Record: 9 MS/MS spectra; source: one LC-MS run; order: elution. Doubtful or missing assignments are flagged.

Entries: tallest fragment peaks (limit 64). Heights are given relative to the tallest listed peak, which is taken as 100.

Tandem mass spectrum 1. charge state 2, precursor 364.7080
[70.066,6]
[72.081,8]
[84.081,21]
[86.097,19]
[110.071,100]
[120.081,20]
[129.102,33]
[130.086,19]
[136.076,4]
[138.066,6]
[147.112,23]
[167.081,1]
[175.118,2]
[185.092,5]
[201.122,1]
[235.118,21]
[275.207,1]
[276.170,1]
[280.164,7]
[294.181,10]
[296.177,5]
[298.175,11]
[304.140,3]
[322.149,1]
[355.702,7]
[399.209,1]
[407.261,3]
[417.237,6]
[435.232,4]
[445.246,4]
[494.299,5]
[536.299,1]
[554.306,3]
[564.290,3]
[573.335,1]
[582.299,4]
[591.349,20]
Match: none found

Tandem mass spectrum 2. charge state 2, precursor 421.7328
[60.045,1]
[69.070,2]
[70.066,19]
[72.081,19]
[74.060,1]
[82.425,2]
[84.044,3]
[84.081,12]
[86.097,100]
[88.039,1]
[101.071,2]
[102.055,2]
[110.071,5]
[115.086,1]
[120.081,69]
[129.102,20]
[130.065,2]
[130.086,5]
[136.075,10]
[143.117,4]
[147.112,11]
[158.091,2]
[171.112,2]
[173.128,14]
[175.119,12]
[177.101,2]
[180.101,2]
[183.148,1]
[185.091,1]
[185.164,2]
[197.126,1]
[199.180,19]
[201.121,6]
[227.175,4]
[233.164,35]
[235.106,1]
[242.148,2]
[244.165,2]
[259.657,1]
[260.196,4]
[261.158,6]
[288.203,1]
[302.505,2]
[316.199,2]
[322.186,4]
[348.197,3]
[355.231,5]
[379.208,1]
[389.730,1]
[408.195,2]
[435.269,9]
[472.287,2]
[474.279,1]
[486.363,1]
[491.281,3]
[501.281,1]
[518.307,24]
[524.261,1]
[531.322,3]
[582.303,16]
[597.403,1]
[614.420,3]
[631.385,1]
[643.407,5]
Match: no reliable match

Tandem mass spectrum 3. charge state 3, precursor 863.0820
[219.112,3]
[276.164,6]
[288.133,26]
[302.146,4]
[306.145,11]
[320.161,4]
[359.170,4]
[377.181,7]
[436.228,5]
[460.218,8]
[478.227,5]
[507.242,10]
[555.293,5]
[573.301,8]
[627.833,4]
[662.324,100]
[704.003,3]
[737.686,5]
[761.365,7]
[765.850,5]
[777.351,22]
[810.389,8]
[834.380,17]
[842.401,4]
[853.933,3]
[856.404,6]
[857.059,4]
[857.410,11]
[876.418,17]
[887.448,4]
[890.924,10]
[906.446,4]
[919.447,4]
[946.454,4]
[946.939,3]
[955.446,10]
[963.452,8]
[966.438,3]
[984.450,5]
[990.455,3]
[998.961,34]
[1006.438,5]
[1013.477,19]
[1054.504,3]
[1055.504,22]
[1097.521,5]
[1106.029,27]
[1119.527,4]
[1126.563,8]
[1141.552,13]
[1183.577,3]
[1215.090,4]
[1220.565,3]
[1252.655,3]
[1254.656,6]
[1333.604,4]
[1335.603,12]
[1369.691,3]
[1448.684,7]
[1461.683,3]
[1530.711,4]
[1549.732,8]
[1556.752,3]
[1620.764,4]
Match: SDSTDTIKAVGEEKAAGAAAQPPGC(cam)R
Probability: 45%
Assignments: 460.22 [b_9 2+]; 627.83 [y_13 2+]; 856.40 [y_8]; 857.41 [p-NH3 3+]; 919.45 [b_9]; 984.45 [y_10]; 1055.50 [y_11]; 1126.56 [y_12]; 1254.66 [y_13]; 1333.60 [b_13]; 1461.68 [b_14]

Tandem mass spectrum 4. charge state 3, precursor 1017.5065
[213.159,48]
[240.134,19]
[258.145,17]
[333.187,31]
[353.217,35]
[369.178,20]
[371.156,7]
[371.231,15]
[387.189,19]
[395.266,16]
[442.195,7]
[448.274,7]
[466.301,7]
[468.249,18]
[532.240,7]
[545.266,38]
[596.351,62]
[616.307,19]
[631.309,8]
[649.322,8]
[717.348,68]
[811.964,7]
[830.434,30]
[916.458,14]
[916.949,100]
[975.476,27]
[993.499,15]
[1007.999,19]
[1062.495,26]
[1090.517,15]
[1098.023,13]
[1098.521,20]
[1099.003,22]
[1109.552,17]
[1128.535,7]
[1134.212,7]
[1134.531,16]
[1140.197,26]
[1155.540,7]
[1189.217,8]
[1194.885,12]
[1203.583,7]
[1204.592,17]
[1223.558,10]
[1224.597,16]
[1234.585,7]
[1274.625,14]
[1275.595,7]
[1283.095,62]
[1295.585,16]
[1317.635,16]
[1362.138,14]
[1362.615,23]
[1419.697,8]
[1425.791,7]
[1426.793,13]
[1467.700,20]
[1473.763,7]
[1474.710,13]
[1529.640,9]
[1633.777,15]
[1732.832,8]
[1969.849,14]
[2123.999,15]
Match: unassigned

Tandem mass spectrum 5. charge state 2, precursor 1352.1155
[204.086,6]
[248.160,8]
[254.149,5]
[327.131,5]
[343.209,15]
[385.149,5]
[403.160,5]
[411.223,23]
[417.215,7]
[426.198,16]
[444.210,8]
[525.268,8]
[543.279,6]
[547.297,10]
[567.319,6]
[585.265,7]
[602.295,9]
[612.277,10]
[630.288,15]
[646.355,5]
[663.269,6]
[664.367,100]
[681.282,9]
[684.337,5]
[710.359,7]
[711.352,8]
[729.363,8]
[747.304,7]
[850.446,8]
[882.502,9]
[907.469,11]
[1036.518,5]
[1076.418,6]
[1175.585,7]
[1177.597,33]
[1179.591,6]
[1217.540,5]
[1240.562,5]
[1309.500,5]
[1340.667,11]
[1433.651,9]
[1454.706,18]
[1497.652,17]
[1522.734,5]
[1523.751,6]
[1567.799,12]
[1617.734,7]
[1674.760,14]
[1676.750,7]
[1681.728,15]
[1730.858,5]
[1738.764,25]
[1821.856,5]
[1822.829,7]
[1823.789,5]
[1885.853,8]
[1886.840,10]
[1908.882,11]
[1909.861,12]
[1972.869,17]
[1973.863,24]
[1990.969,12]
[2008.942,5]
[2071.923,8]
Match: ENRANWNGNYLTNHNSEAQTNQK
Probability: 50%
Assignments: 585.27 [b_5]; 1433.65 [b_12]; 1885.85 [b_16]; 1886.84 [b_16 iso1]

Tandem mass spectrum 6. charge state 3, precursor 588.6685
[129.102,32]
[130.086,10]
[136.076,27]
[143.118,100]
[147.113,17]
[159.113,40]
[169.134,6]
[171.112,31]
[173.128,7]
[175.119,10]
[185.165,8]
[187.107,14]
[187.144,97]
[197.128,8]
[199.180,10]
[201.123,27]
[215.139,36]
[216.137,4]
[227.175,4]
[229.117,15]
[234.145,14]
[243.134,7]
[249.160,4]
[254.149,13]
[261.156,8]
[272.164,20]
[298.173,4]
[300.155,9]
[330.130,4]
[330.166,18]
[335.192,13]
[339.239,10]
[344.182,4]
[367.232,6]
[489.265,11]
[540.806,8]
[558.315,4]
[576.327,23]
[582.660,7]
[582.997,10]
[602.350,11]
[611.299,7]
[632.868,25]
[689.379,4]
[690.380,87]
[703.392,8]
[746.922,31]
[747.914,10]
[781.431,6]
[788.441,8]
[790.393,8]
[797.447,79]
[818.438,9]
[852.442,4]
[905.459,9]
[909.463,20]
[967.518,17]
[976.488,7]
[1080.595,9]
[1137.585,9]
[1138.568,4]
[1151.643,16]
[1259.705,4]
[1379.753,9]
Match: no confident match

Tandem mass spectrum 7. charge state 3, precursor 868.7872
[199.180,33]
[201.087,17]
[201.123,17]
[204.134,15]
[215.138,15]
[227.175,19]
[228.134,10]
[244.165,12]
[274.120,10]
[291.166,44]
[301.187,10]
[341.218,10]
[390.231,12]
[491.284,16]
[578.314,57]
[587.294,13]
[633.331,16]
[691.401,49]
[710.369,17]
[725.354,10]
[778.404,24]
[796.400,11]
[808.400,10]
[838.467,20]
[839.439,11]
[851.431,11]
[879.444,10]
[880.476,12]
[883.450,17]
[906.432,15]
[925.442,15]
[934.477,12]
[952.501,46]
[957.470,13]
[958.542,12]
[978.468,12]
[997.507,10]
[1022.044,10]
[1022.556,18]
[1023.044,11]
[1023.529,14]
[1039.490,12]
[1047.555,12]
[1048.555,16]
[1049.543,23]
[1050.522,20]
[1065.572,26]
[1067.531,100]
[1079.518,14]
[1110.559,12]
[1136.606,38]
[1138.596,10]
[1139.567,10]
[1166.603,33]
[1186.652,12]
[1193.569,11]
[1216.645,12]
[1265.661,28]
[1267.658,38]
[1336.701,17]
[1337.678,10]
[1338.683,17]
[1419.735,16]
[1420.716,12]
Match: no reliable match

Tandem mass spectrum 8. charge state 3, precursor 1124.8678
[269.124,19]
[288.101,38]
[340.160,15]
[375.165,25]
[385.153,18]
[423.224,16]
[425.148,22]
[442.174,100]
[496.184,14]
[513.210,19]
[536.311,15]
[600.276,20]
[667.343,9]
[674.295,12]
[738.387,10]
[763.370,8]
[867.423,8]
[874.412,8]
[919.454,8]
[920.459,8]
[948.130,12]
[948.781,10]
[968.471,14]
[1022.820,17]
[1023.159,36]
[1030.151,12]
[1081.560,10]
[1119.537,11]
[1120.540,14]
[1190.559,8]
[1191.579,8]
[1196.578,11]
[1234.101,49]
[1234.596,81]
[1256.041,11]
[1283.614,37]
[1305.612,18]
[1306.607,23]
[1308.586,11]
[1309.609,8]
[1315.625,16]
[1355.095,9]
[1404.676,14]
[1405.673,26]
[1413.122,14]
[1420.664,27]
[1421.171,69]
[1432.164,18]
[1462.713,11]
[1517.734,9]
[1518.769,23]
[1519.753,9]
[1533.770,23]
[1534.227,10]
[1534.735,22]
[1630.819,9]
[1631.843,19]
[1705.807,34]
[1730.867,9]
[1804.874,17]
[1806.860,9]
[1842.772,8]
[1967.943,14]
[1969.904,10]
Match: no peptide assigned

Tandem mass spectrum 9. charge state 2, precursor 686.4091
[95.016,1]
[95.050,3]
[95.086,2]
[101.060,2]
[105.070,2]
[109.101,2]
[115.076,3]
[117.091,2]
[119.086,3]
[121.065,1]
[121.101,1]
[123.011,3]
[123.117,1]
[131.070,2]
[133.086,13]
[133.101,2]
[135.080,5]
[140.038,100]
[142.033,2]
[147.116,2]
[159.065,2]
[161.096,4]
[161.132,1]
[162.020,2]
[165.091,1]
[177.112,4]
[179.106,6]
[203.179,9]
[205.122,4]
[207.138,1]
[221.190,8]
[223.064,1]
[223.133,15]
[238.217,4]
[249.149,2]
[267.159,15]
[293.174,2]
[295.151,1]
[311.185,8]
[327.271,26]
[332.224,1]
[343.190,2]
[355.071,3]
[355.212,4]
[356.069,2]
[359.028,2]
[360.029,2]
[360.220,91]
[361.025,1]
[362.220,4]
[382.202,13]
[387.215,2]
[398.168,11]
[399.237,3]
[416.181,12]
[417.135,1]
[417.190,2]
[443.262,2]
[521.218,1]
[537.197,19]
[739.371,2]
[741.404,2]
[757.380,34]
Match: not identified

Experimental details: The sample originates from Nasonia vitripennis. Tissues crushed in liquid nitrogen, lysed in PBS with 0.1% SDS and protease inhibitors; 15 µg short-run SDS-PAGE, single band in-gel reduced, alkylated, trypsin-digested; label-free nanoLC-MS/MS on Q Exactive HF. Digestion protease: trypsin. Which instrument? Q Exactive HF.